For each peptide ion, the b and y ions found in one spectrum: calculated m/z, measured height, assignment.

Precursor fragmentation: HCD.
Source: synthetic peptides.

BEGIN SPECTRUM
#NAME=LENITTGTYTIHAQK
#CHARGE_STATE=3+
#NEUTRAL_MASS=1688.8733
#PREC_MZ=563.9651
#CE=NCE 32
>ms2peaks
147.11:15 y1;
242.14:3 y4++;
243.13:100 b2;
275.17:12 y2;
298.68:1 y5++;
346.21:32 y3;
349.20:3 y6++;
357.18:71 b3;
430.73:10 y7++;
470.26:6 b4;
481.26:8 y8++;
483.27:61 y4;
509.77:27 y9++;
560.29:30 y10++;
571.31:4 b5;
596.35:23 y5;
610.82:46 y11++;
667.36:8 y12++;
672.36:6 b6;
672.84:3 b12++;
697.40:42 y6;
724.38:8 y13++;
729.38:1 b7;
788.90:4 y14++;
830.43:1 b8;
860.46:35 y7;
961.51:16 y8;
1018.53:53 y9;
1119.58:36 y10;
1220.63:43 y11;
1333.71:1 y12;
1344.68:1 b12
END SPECTRUM

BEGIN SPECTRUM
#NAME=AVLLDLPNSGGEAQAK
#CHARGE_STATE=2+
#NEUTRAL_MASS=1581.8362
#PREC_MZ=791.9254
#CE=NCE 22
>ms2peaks
147.11:12 y1;
171.11:14 b2;
218.15:7 y2;
284.20:34 b3;
397.28:15 b4;
512.31:30 b5;
625.39:43 b6;
650.33:17 y13++;
660.33:7 y7;
706.87:27 y14++;
861.41:6 y9;
958.46:100 y10;
1071.54:17 y11;
1186.57:22 y12;
1299.65:7 y13
END SPECTRUM

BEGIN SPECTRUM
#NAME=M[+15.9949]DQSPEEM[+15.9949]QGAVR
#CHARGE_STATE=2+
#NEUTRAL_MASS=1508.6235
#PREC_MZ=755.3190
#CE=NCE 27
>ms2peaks
175.12:11 y1;
263.07:22 b2;
274.19:7 y2;
345.22:3 y3;
391.13:35 b3;
402.25:12 y4;
478.16:49 b4;
516.74:23 y9++;
530.30:9 y5;
560.26:6 y10++;
575.21:1 b5;
624.29:6 y11++;
677.34:11 y6;
681.80:1 y12++;
704.26:3 b6;
806.38:10 y7;
833.30:2 b7;
935.43:5 y8;
980.33:1 b8;
1032.48:100 y9;
1108.39:2 b9;
1119.51:38 y10;
1165.41:1 b10;
1236.45:2 b11;
1247.57:5 y11;
1335.52:2 b12;
1362.60:2 y12
END SPECTRUM

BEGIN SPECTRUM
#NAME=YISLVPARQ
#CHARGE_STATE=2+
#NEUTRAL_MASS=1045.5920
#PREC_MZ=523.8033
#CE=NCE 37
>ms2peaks
147.08:7 y1;
236.14:2 y4++;
277.15:16 b2;
285.67:1 y5++;
303.18:2 y2;
364.19:9 b3;
374.21:1 y3;
442.27:2 y8++;
471.27:65 y4;
477.27:1 b4;
570.34:22 y5;
683.42:12 y6;
770.45:100 y7;
883.54:4 y8;
900.53:1 b8
END SPECTRUM

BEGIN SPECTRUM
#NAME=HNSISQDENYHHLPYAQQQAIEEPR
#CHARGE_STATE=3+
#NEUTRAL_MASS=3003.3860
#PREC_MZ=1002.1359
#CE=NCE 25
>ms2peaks
175.12:1 y1;
252.11:40 b2;
272.17:31 y2;
339.14:7 b3;
401.21:9 y3;
452.23:12 b4;
530.26:5 y4;
539.26:3 b5;
643.34:4 y5;
663.28:12 b11++;
667.32:2 b6;
714.38:4 y6;
715.36:17 y12++;
731.81:58 b12++;
771.90:7 y13++;
782.34:9 b7;
788.35:100 b13++;
836.88:2 b14++;
840.43:19 y14++;
842.44:3 y7;
908.96:9 y15++;
911.39:5 b8;
918.41:7 b15++;
953.93:4 b16++;
970.50:7 y8;
1017.96:6 b17++;
1025.43:3 b9;
1047.51:5 y17++;
1081.99:2 b18++;
1098.55:6 y9;
1112.03:9 y18++;
1146.01:2 b19++;
1169.59:10 y10;
1181.53:2 b20++;
1188.49:6 b10;
1238.08:3 b21++;
1277.09:16 y21++;
1302.60:6 b22++;
1325.55:15 b11;
1332.65:3 y11;
1333.63:9 y22++;
1367.12:14 b23++;
1377.15:29 y23++;
1429.71:78 y12;
1434.17:15 y24++;
1462.61:3 b12;
1542.79:11 y13;
1575.69:4 b13
END SPECTRUM

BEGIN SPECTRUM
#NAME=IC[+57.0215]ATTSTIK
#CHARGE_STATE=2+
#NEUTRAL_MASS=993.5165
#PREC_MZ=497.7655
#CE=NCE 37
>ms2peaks
147.11:39 y1;
260.20:20 y2;
274.12:29 b2;
345.16:3 b3;
361.24:26 y3;
441.22:4 y8++;
448.28:30 y4;
549.32:29 y5;
650.37:56 y6;
721.41:100 y7;
881.44:75 y8
END SPECTRUM

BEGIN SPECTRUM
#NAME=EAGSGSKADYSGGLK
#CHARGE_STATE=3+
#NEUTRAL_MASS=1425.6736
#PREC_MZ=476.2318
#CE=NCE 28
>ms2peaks
147.11:38 y1;
201.09:9 b2;
374.24:16 y4;
461.27:39 y5;
469.75:11 y9++;
513.27:23 y10++;
541.78:89 y11++;
585.29:47 y12++;
613.80:100 y13++;
617.29:15 b7;
624.34:21 y6;
649.32:31 y14++;
739.36:16 y7;
810.40:19 y8
END SPECTRUM

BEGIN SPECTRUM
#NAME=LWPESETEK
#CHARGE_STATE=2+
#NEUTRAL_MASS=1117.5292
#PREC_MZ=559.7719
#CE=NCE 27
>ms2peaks
147.11:4 y1;
300.17:25 b2;
377.20:2 y3;
410.19:45 y7++;
503.23:4 y8++;
593.28:6 y5;
722.32:3 y6;
819.37:100 y7
END SPECTRUM

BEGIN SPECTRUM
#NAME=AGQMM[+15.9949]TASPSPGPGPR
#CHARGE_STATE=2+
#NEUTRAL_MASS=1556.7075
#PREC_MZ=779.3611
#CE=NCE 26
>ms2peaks
129.07:2 b2;
175.12:1 y1;
257.12:23 b3;
272.17:2 y2;
388.16:8 b4;
426.25:5 y4;
483.27:3 y5;
535.20:12 b5;
580.32:36 y6;
585.78:3 y12++;
636.25:7 b6;
651.30:13 y13++;
667.35:5 y7;
707.29:13 b7;
715.33:5 y14++;
743.84:3 y15++;
764.40:100 y8;
794.32:17 b8;
851.44:73 y9;
922.47:39 y10;
978.40:11 b10;
1023.52:42 y11;
1132.48:2 b12;
1170.56:24 y12;
1301.60:8 y13
END SPECTRUM

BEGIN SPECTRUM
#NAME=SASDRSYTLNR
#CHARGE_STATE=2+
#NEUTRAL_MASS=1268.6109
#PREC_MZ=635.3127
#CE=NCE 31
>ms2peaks
159.08:19 b2;
175.12:43 y1;
246.11:5 b3;
289.16:7 y2;
361.14:2 b4;
402.25:8 y3;
434.69:2 b8++;
455.25:100 y7++;
503.29:14 y4;
512.76:5 y8++;
517.24:11 b5;
548.26:4 b10++;
556.28:5 y9++;
591.80:3 y10++;
666.36:16 y5;
753.39:35 y6;
767.33:8 b7;
868.38:15 b8;
981.46:16 b9;
1095.51:34 b10
END SPECTRUM

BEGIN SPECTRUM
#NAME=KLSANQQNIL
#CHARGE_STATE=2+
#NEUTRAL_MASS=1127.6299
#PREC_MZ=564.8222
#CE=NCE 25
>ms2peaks
132.10:10 y1;
242.19:8 b2;
245.19:17 y2;
321.68:4 b6++;
329.22:5 b3;
359.23:2 y3;
385.71:10 b7++;
400.26:7 b4;
442.73:100 b8++;
487.29:3 y4;
499.27:73 b9++;
514.30:5 b5;
615.35:1 y5;
642.36:10 b6;
729.39:1 y6;
770.42:22 b7;
884.46:90 b8;
887.46:1 y8;
997.54:16 b9
END SPECTRUM

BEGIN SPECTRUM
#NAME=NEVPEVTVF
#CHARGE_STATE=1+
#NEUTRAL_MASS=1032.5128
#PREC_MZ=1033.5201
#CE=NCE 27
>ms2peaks
244.09:31 b2;
265.15:2 y2;
343.16:49 b3;
366.20:2 y3;
440.21:3 b4;
465.27:5 y4;
569.26:16 b5;
668.33:20 b6;
691.37:100 y6;
769.37:17 b7;
790.43:7 y7;
868.44:10 b8
END SPECTRUM

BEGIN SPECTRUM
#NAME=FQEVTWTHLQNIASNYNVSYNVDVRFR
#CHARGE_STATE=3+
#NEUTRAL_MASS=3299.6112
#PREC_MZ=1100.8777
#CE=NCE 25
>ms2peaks
175.12:29 y1;
276.13:100 b2;
289.18:78 y4++;
396.23:16 y6++;
405.18:93 b3;
504.25:17 b4;
534.78:14 y8++;
577.36:59 y4;
605.29:19 b5;
902.44:29 y15++;
1016.01:45 y17++;
1073.52:17 b18++;
1136.58:46 y19++;
1142.56:14 b9;
1205.11:65 y20++;
1255.63:70 y21++;
1270.62:20 b10;
1348.67:47 y22++;
1399.19:71 y23++;
1448.73:14 y24++;
1513.25:34 y25++
END SPECTRUM